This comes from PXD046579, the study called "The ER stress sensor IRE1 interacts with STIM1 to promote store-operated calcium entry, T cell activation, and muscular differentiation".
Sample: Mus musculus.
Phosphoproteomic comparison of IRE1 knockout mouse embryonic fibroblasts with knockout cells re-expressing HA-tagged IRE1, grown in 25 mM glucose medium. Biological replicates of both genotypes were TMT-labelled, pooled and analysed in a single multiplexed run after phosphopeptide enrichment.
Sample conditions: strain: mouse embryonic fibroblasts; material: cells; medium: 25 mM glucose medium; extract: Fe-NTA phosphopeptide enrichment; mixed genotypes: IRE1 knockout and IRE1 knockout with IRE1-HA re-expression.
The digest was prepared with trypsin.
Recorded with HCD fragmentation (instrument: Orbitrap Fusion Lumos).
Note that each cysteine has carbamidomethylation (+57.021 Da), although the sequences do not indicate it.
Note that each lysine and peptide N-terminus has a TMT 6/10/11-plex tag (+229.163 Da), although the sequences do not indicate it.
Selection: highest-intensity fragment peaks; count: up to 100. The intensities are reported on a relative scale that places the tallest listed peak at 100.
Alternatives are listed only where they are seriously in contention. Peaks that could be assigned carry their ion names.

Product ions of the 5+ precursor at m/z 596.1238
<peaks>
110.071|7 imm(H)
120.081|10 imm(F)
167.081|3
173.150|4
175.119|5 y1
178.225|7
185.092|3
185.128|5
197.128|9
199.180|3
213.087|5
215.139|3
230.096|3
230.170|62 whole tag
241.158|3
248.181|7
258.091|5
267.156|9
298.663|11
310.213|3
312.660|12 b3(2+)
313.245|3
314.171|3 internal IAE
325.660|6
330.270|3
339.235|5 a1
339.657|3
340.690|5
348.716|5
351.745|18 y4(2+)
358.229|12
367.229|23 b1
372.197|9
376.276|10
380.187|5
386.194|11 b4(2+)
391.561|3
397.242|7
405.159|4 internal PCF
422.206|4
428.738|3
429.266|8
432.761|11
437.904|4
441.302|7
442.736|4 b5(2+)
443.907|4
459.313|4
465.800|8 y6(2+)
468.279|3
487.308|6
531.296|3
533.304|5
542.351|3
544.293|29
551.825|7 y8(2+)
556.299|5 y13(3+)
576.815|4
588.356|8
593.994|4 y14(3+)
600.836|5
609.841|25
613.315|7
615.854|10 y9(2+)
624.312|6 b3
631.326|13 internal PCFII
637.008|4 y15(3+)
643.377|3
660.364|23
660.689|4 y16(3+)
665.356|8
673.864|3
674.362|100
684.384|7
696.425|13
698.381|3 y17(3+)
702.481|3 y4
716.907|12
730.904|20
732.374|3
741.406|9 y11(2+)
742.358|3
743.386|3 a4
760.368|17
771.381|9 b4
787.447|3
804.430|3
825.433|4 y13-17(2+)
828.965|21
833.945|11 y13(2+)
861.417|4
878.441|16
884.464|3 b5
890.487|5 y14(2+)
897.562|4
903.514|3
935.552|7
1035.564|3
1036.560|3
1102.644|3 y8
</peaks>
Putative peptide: HPCFIIAEIGQNHQGDIDVAKR
Match probability: 99%
Lower-ranked matches: none close
Modifications: only the fixed ones | Molecular formula: C125[13C]8H212N36[15N]2O37S | Theoretical neutral mass: 2975.5805 Da | Matched intensity: 32% | Cleavages seen: 14 of 21